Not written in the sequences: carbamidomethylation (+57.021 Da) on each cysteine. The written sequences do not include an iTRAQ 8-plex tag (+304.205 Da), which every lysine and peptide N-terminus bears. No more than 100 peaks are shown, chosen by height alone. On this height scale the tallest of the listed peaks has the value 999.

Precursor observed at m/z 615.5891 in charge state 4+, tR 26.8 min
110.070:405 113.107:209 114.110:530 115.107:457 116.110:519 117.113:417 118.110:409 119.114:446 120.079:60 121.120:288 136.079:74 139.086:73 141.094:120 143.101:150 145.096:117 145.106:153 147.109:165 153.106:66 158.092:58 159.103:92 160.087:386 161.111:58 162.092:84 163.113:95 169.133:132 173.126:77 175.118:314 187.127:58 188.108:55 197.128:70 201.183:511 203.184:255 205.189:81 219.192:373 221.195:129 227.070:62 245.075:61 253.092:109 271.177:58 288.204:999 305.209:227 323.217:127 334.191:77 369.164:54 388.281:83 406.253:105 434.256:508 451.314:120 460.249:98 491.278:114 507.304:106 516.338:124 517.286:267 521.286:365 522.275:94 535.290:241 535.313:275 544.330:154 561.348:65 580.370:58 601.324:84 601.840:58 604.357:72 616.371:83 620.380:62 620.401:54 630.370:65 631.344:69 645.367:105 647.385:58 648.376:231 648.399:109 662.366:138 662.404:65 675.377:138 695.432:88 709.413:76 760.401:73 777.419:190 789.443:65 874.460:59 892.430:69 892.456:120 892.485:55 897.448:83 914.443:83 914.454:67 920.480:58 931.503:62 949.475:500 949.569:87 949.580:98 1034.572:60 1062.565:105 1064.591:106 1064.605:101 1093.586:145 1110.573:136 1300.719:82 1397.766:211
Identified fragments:
ion	m/z
y1 +R	175.118
y2 +I	288.204
y4 +GD	460.249
y6 +GK	949.569
y7 +D	1064.605
y8++ +H	601.324
y9 +V	1300.719
y10 +P	1397.766
b1 +E	434.256
b2 +T	535.313
b3 +L	648.376
b4 +E	777.419
b5 +D	892.456
b6 +G	949.475
b7 +L	1062.565
y1-NH3	158.092
y2-NH3	271.177
b2-H2O	517.286
b3-H2O	630.370
b5-H2O	874.460
a1	406.253
a2	507.304
a3	620.401
imm(H)	110.070
intact tag	305.209
reporter ion	113.107
reporter ion	114.110
reporter ion	115.107
reporter ion	116.110
reporter ion	117.113
reporter ion	118.110
reporter ion	119.114
reporter ion	121.120
Top hit: ETLEDGLPVHDGKGDIR
Certainty: 99%
PTMs: only the fixed ones; Elemental formula: C92[13C]14H175N29[15N]2O35; Theoretical neutral mass: 2458.3277 Da; Explained intensity: 53%; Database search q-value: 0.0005; From protein: Heme oxygenase 2 (Hmox2, O70252); Organism: Mus musculus; Neutral mass: 2458.327 Da

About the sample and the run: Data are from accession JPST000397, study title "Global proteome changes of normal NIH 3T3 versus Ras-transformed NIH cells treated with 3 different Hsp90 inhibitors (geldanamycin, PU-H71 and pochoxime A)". Sample: Mus musculus. The sample: material: cultured fibroblast cells; time: 24 h treatment; medium: DMEM with 10% fetal bovine serum; mixed in run: normal NIH-3T3 and Ras-transformed NIH-3T3 cells treated with vehicle (DMSO), geldanamycin, PU-H71 or pochoxime A. Peptides were generated by digestion with trypsin. MS instrument: TripleTOF 5600.